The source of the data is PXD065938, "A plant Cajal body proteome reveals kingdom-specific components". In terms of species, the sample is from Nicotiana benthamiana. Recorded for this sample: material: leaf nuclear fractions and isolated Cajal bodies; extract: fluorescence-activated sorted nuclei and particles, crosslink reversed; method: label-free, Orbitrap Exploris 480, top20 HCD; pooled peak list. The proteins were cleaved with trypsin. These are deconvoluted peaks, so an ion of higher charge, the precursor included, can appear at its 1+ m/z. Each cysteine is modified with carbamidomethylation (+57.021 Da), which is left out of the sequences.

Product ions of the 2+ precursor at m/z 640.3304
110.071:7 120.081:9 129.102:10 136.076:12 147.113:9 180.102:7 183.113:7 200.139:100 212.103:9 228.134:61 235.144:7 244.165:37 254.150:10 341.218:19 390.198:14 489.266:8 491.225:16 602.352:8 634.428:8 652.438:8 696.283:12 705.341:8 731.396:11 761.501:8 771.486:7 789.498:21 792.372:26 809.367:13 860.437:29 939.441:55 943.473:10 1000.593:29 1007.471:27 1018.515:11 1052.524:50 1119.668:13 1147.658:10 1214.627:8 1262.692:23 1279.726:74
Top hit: NIIFSSSTADPK - high, 99%
Modified residues: none
Calculated monoisotopic mass: 1278.6456 Da
Mass error: +0.5 ppm
Bonds covered: 6 of 11
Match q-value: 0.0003
Explained peaks: immonium F = 120.08, y1-H2O = 129.10, y1 = 147.11, a2 = 200.14, b2 = 228.13, y2 = 244.17, b3 = 341.22, y7 = 705.34, y8 = 792.37, y9 = 939.44, y10 = 1052.52